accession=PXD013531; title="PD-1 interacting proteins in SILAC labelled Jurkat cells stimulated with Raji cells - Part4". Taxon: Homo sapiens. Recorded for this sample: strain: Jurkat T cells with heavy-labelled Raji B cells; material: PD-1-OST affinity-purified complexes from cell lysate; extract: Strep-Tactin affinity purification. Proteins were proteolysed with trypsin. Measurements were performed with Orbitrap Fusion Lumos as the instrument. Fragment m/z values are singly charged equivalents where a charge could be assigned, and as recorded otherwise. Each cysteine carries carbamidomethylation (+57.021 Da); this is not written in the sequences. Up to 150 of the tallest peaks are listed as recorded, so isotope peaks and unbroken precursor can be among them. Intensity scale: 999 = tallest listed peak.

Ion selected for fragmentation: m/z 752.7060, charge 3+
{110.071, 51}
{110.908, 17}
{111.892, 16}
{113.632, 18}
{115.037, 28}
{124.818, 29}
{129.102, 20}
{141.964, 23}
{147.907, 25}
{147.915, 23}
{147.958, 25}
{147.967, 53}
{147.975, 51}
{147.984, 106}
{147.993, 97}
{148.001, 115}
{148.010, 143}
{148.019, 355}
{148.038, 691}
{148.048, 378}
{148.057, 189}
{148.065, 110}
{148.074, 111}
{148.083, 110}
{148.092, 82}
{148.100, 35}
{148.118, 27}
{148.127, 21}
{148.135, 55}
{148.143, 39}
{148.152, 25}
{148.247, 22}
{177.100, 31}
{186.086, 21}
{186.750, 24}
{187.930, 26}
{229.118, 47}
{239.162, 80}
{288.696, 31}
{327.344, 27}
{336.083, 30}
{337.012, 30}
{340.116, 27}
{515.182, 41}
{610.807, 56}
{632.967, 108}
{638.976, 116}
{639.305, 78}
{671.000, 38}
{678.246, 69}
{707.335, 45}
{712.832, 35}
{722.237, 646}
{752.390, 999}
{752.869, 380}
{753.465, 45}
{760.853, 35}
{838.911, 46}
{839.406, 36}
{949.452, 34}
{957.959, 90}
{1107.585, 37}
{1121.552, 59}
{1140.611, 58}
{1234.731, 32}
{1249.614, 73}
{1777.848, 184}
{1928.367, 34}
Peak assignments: {"1777.85": "y15", "638.98": "y16+++", "957.96": "y16++", "639.31": "y16+++ 13C", "610.81": "y9++", "110.07": "H immonium", "229.12": "b2", "838.91": "y14++", "839.41": "y14++ 13C", "760.85": "y12++", "949.45": "y16-NH3++"}
Candidate: DLIHTGVANDHEEDFELR(+10)K(+8)
How sure: 0.75
Measured neutral mass: 2255.096 Da